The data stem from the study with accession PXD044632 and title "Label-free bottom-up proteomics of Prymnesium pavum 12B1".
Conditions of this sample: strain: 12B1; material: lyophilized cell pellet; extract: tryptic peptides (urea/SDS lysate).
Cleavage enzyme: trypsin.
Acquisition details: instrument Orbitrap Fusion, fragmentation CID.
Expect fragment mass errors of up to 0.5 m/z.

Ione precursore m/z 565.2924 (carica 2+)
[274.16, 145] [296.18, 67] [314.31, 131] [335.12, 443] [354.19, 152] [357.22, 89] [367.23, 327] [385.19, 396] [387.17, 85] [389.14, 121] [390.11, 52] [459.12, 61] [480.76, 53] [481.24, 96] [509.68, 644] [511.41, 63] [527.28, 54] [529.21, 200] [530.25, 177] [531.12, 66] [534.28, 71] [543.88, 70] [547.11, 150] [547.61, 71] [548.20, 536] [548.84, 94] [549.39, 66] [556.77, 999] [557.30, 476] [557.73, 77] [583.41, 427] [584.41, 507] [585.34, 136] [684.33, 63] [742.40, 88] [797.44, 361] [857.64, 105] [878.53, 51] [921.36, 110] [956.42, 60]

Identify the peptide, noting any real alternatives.
TGDDGTPVLVR
Match probability: 0.99

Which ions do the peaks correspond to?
{"y3": 387.17, "y5": 583.41, "y6": 684.33, "b4": 389.14, "b6": 547.11, "b6-H2O": 529.21, "y2 or b3": 274.16, "prec-H2O^2": 556.77}